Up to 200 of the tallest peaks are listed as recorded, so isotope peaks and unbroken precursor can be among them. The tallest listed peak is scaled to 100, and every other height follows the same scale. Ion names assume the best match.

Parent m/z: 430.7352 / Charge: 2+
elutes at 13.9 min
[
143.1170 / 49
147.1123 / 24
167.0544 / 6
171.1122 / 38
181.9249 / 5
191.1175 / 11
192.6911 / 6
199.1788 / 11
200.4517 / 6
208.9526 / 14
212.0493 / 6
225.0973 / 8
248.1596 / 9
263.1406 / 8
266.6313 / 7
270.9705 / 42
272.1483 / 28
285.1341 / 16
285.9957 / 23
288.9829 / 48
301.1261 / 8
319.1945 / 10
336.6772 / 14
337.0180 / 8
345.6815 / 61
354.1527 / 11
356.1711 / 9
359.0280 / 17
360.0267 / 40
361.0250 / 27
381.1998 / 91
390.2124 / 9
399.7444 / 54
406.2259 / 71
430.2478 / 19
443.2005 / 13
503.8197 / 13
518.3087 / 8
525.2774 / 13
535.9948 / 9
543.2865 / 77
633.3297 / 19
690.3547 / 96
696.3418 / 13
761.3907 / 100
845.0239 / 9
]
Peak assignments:
ion	m/z
y1 +K	147.11
y2 +T	248.16
y3 +A	319.19
y4 +S	406.23
y5 +H	543.29
y5^2	272.15
y6 +F	690.35
y6^2	345.68
y7 +A	761.39
y7^2	381.20
b2 +VA	171.11
y5-H2O	525.28
y5-H2O^2	263.14
y6-H2O^2	336.68
b7-H2O	696.34
a2	143.12
int(HS)	225.10
int(FH)	285.13
int(AFH)	356.17
int(AFHS)	443.20
Peptide candidates:
#1 VAFHSATK	firm
Modified residues: none | Chemical formula: C39H61N11O11 | Theoretical neutral mass: 859.4552 Da | Error: +0.7 ppm | Backbone bonds with an ion: 7 of 7 | Residues the ladder does not order: none

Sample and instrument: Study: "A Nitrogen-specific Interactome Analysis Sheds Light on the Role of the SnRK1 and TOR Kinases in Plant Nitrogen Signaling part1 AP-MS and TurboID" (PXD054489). Sample from Arabidopsis thaliana. The sample: strain: PSB-D cell culture; material: cell suspension culture cells. Cleavage enzyme: trypsin. Instrument: Q Exactive.